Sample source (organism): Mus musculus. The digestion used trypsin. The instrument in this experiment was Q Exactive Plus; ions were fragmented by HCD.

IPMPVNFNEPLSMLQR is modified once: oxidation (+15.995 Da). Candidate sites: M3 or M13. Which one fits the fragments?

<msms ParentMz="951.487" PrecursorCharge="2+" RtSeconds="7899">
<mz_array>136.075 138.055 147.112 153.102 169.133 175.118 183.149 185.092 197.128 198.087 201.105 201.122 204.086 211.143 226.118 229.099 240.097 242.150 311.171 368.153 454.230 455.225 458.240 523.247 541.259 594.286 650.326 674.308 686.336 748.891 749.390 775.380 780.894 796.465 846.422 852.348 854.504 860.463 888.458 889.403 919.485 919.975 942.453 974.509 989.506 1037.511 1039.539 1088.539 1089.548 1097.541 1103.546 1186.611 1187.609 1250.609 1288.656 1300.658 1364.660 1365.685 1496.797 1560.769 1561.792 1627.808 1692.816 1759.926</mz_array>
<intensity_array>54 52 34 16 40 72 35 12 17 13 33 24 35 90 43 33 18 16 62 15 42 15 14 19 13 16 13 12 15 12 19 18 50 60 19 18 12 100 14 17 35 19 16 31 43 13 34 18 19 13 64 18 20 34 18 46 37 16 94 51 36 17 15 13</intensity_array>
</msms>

There is a fit between y7 at 860.463, y9 at 1103.546 and y13 at 1560.769 and M13, and none between y7 at 860.463, y9 at 1103.546 and y13 at 1560.769 and M3. It sits on M13: IPMPVNFNEPLSM[Oxidation]LQR.

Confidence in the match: high
Fragment matches: y1 at 175.118, a2 at 183.149, b2 at 211.143, internal PVN at 311.171, internal NEPL at 454.230, internal PVNF at 458.240, y5 at 650.326, internal PMPVNF at 686.336, y13-64^2 at 748.891, y13-64^2 isotope at 749.390, y13^2 at 780.894, y7-64 at 796.465, y7 at 860.463, prec-64^2 at 919.485, y8 at 989.506, y9 at 1103.546, y10-64 at 1186.611, y10-64 isotope at 1187.609, y10 at 1250.609, y11-64 at 1300.658, y11 at 1364.660, y13 at 1560.769